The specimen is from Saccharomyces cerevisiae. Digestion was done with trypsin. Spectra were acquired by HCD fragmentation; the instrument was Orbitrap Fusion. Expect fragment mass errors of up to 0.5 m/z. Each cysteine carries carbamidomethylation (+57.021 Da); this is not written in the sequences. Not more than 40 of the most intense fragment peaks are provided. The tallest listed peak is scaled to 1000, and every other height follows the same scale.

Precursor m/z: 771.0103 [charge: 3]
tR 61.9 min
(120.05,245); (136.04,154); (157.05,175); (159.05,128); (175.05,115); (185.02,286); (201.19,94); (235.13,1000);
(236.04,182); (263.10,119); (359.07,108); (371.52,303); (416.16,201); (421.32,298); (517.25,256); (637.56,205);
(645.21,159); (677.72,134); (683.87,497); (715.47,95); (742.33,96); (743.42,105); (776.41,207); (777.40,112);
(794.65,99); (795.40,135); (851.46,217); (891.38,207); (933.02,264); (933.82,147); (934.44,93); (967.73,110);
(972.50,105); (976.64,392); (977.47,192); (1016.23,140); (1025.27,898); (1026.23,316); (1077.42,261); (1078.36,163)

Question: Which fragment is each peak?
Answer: 185.02 is y1; 359.07 is y3; 416.16 is y4; 517.25 is y5; 645.21 is y6; 776.41 is y7; 891.38 is y8; 1077.42 is y9; 794.65 is y14²⁺; 851.46 is y15²⁺; 933.02 is y16²⁺; 976.64 is y17²⁺; 1025.27 is y18²⁺; 683.87 is y18³⁺; 263.10 is b2; 742.33 is y13-H2O²⁺; 235.13 is a2; 120.05 is immonium F; 136.04 is immonium Y; 159.05 is immonium W; 777.40 is y7 isotope; 1078.36 is y9 isotope

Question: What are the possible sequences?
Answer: DFPSYLSGHVMWDMQTGSSR(+10)
Match probability: 99%
Competing matches: none

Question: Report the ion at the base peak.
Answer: m/z 235.13 represents a2, namely the first 2 residues (DF), charge 1+, minus CO.

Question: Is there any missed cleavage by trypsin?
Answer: There are none.

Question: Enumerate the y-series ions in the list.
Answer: y1, y3, y4, y5, y6, y7, y8, y9, y14, y15, y16, y17 and y18.

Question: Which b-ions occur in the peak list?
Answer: b2.